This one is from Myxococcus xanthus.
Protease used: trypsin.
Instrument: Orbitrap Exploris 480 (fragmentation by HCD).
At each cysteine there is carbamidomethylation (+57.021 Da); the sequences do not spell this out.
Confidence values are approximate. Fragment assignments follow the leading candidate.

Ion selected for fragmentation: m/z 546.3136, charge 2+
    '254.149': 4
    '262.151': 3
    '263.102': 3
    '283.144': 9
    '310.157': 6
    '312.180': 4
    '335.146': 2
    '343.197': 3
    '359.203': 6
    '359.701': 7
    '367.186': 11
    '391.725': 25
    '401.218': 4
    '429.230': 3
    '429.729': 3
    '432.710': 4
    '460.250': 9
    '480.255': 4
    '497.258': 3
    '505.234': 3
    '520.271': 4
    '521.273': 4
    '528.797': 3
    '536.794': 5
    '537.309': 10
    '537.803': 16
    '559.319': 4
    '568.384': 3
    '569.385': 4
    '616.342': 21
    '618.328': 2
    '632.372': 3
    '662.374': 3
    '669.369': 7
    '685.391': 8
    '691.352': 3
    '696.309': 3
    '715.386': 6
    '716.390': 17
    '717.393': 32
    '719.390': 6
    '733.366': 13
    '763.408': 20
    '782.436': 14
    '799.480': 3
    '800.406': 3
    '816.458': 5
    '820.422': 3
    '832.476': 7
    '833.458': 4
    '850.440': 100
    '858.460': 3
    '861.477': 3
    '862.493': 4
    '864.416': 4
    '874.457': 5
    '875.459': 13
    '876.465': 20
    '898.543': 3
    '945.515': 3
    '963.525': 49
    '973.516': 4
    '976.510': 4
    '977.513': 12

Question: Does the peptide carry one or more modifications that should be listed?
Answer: No, nothing to report.

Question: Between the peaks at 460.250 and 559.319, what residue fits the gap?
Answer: Between the peaks lies a gap of 99.069, matching valine (V), for which the residue mass is 99.068.

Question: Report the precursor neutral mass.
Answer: It is 1090.613 Da, since (m/z − 1.00728) × 2 gives that value.

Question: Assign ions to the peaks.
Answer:
| m/z | ion |
|---|---|
| 460.250 | y4 |
| 559.319 | y5 +V |
| 616.342 | y6 +G |
| 763.408 | y7 +F |
| 850.440 | y8 +S |
| 963.525 | y9 +L |
| 632.372 | b6 |
| 945.515 | y9-H2O |
| 537.309 | prec-H2O++ |
| 537.803 | prec-NH3++ |

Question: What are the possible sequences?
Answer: KLSFGVGVER, probability 99%

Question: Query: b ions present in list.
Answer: b6.

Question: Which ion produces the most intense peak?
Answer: m/z 850.440: y8, the last 8 residues (SFGVGVER), charge 1+.

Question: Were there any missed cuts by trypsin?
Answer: Missed after K1; count 1.